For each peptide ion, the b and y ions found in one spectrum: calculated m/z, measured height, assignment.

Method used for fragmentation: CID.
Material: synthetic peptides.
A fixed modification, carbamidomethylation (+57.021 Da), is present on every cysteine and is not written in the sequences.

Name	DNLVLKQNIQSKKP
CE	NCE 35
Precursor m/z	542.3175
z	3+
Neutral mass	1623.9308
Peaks
{230.08, 30} "b(2)"
{230.15, 30} "y(4)²⁺"
{244.17, 5} "y(2)"
{294.18, 1} "y(5)²⁺"
{342.21, 1} "b(6)²⁺"
{343.16, 25} "b(3)"
{350.72, 2} "y(6)²⁺"
{372.26, 1} "y(3)"
{406.24, 1} "b(7)²⁺"
{407.74, 2} "y(7)²⁺"
{442.23, 11} "b(4)"
{459.29, 10} "y(4)"
{463.26, 5} "b(8)²⁺"
{471.77, 5} "y(8)²⁺"
{519.80, 7} "b(9)²⁺"
{535.82, 18} "y(9)²⁺"
{555.31, 3} "b(5)"
{583.83, 6} "b(10)²⁺"
{587.35, 17} "y(5)"
{592.36, 79} "y(10)²⁺"
{627.35, 1} "b(11)²⁺"
{641.90, 60} "y(11)²⁺"
{683.41, 3} "b(6)"
{691.39, 4} "b(12)²⁺"
{698.44, 62} "y(12)²⁺"
{700.44, 4} "y(6)"
{755.44, 100} "b(13)²⁺"
{755.46, 100} "y(13)²⁺"
{811.47, 3} "b(7)"
{814.48, 2} "y(7)"
{925.51, 9} "b(8)"
{942.54, 1} "y(8)"
{1038.59, 2} "b(9)"
{1070.63, 1} "y(9)"
{1166.65, 1} "b(10)"
{1183.72, 1} "y(10)"
{1253.68, 1} "b(11)"
{1381.78, 1} "b(12)"
$$$$

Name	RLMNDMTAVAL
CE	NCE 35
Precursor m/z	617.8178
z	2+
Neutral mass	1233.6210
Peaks
{203.14, 7} "y(2)"
{270.19, 1} "b(2)"
{302.21, 2} "y(3)"
{373.24, 1} "y(4)"
{401.23, 1} "b(3)"
{431.70, 1} "b(7)²⁺"
{467.22, 4} "b(8)²⁺"
{474.29, 1} "y(5)"
{515.28, 2} "b(4)"
{516.75, 51} "b(9)²⁺"
{552.27, 100} "b(10)²⁺"
{605.33, 1} "y(6)"
{630.30, 1} "b(5)"
{720.36, 1} "y(7)"
{761.34, 2} "b(6)"
{834.40, 1} "y(8)"
{862.39, 2} "b(7)"
{933.43, 8} "b(8)"
{965.44, 1} "y(9)"
{1032.50, 20} "b(9)"
{1078.53, 1} "y(10)"
{1103.53, 2} "b(10)"
$$$$

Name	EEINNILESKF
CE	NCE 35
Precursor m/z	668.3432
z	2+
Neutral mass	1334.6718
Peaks
{259.09, 8} "b(2)"
{294.18, 19} "y(2)"
{312.17, 1} "y(5)²⁺"
{368.72, 1} "y(6)²⁺"
{372.18, 4} "b(3)"
{381.21, 52} "y(3)"
{482.76, 2} "y(8)²⁺"
{486.22, 3} "b(4)"
{510.26, 71} "y(4)"
{539.30, 10} "y(9)²⁺"
{585.80, 19} "b(10)²⁺"
{600.26, 6} "b(5)"
{603.82, 1} "y(10)²⁺"
{623.34, 100} "y(5)"
{713.35, 21} "b(6)"
{736.42, 18} "y(6)"
{826.43, 16} "b(7)"
{850.47, 19} "y(7)"
{955.47, 18} "b(8)"
{964.51, 30} "y(8)"
{1042.51, 13} "b(9)"
{1077.59, 17} "y(9)"
{1170.60, 3} "b(10)"
{1206.64, 1} "y(10)"
$$$$

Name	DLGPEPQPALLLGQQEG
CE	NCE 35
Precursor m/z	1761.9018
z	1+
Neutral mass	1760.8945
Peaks
{512.24, 1} "b(5)"
{518.22, 1} "y(5)"
{609.29, 1} "b(6)"
{631.30, 4} "y(6)"
{737.35, 6} "b(7)"
{744.39, 10} "y(7)"
{834.40, 2} "b(8)"
{857.47, 9} "y(8)"
{905.44, 14} "b(9)"
{928.51, 1} "y(9)"
{1018.52, 32} "b(10)"
{1025.56, 100} "y(10)"
{1131.60, 35} "b(11)"
{1153.62, 2} "y(11)"
{1244.69, 49} "b(12)"
{1250.67, 97} "y(12)"
{1301.71, 12} "b(13)"
{1379.72, 2} "y(13)"
{1429.77, 24} "b(14)"
{1476.77, 24} "y(14)"
{1533.79, 88} "y(15)"
{1557.83, 14} "b(15)"
{1646.87, 3} "y(16)"
{1686.87, 11} "b(16)"
$$$$

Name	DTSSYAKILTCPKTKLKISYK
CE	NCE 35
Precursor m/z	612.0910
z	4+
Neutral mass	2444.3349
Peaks
{199.11, 4} "y(3)²⁺"
{213.47, 1} "y(5)³⁺"
{217.08, 12} "b(2)"
{251.16, 2} "y(6)³⁺"
{255.65, 1} "y(4)²⁺"
{293.86, 2} "y(7)³⁺"
{304.11, 1} "b(3)"
{310.18, 3} "y(2)"
{319.70, 2} "y(5)²⁺"
{327.54, 1} "y(8)³⁺"
{370.24, 1} "y(9)³⁺"
{376.24, 5} "y(6)²⁺"
{377.17, 6} "b(7)²⁺"
{391.15, 3} "b(4)"
{397.21, 5} "y(3)"
{402.59, 2} "y(10)³⁺"
{440.29, 1} "y(7)²⁺"
{455.94, 7} "y(11)³⁺"
{489.62, 11} "y(12)³⁺"
{490.81, 8} "y(8)²⁺"
{510.29, 14} "y(4)"
{527.31, 11} "y(13)³⁺"
{540.78, 7} "b(10)²⁺"
{554.21, 40} "b(5)"
{554.86, 11} "y(9)²⁺"
{565.01, 16} "y(14)³⁺"
{603.33, 100} "b(16)³⁺"
{603.38, 100} "y(10)²⁺"
{607.71, 1} "y(15)³⁺"
{620.80, 4} "b(11)²⁺"
{625.25, 7} "b(6)"
{638.39, 8} "y(5)"
{646.02, 15} "b(17)³⁺"
{669.32, 6} "b(12)²⁺"
{683.40, 28} "y(11)²⁺"
{683.72, 28} "b(18)³⁺"
{712.73, 6} "b(19)³⁺"
{714.75, 5} "y(18)³⁺"
{733.92, 39} "y(12)²⁺"
{751.47, 11} "y(6)"
{753.34, 12} "b(7)"
{777.44, 27} "y(20)³⁺"
{783.90, 8} "b(14)²⁺"
{790.47, 43} "y(13)²⁺"
{847.01, 36} "y(14)²⁺"
{847.94, 22} "b(15)²⁺"
{866.43, 12} "b(8)"
{879.57, 2} "y(7)"
{904.48, 2} "b(16)²⁺"
{911.06, 6} "y(15)²⁺"
{946.57, 4} "y(16)²⁺"
{968.53, 1} "b(17)²⁺"
{979.51, 4} "b(9)"
{980.61, 5} "y(8)"
{1068.59, 1} "b(19)²⁺"
{1071.62, 1} "y(18)²⁺"
{1080.56, 1} "b(10)"
{1108.71, 1} "y(9)"
{1205.76, 1} "y(10)"
{1240.59, 1} "b(11)"
{1365.79, 1} "y(11)"
{1465.74, 1} "b(13)"
$$$$

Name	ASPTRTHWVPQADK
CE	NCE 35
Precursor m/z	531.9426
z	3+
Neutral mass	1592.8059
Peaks
{159.08, 2} "b(2)"
{167.09, 1} "y(3)²⁺"
{231.12, 1} "y(4)²⁺"
{256.13, 1} "b(3)"
{257.14, 1} "b(5)²⁺"
{262.14, 1} "y(2)"
{279.65, 3} "y(5)²⁺"
{329.18, 1} "y(6)²⁺"
{333.18, 1} "y(3)"
{357.18, 1} "b(4)"
{376.20, 5} "b(7)²⁺"
{422.22, 3} "y(7)²⁺"
{461.24, 1} "y(4)"
{469.24, 14} "b(8)²⁺"
{490.75, 2} "y(8)²⁺"
{513.28, 5} "b(5)"
{518.77, 22} "b(9)²⁺"
{541.27, 1} "y(9)²⁺"
{558.29, 31} "y(5)"
{567.30, 1} "b(10)²⁺"
{614.33, 1} "b(6)"
{619.33, 2} "y(10)²⁺"
{631.33, 1} "b(11)²⁺"
{657.36, 9} "y(6)"
{666.84, 2} "b(12)²⁺"
{669.85, 4} "y(11)²⁺"
{718.38, 100} "y(12)²⁺"
{724.36, 9} "b(13)²⁺"
{751.38, 5} "b(7)"
{761.89, 4} "y(13)²⁺"
{843.44, 7} "y(7)"
{937.46, 1} "b(8)"
{980.49, 1} "y(8)"
{1036.53, 3} "b(9)"
{1081.54, 1} "y(9)"
$$$$